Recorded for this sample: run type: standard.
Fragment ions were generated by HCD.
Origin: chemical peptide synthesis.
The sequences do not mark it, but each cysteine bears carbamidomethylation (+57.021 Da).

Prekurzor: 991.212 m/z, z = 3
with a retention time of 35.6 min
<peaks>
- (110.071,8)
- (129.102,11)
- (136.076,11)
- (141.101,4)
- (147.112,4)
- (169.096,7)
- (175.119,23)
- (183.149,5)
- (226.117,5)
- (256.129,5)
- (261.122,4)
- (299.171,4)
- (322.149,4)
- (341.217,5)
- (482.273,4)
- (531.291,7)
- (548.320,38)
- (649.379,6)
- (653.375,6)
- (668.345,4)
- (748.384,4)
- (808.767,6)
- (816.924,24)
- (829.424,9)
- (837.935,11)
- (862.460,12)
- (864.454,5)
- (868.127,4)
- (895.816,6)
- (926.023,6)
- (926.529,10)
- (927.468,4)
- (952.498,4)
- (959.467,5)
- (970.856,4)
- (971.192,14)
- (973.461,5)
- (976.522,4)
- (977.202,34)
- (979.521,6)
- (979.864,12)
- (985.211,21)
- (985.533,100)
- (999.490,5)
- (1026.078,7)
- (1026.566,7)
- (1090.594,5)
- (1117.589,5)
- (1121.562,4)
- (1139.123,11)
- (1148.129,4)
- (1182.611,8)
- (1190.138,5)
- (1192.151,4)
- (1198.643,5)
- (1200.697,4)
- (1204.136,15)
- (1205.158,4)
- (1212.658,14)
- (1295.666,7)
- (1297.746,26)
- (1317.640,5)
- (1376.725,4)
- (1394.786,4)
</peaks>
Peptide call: VPREGRPEAEAAAPSRPPTLLVEPYLR, probability 0.90
Modified residues: none; Molecular formula: C132H215N39O39; Calculated mass: 2970.6039 Da; Matched intensity: 58%; Stretches of unproven order: V1-E4, G5-R6, A9-E10, A11-R16, P18-T19, L20-V22, P24-L26
Explained peaks: 136.076 is Y immonium | 141.101 is internal AP-CO | 169.096 is internal AP | 175.119 is y1 | 256.129 is internal APS | 261.122 is internal PY | 482.273 is b4 | 531.291 is y4-NH3 | 548.320 is y4 | 649.379 is y11 2+ | 829.424 is b16-NH3 2+ | 837.935 is b16 2+ | 926.023 is y17 2+ | 926.529 is y17 2+ 13C | 976.522 is b19-H2O 2+ | 985.211 is p-H2O 3+ | 985.533 is b19 2+ | 1026.078 is y19 2+ | 1090.594 is y20 2+ | 1121.562 is b10 | 1139.123 is y21 2+ | 1148.129 is b22 2+ | 1200.697 is y10 | 1204.136 is b23-NH3 2+ | 1212.658 is b23 2+ | 1297.746 is y11 | 1317.640 is b13-NH3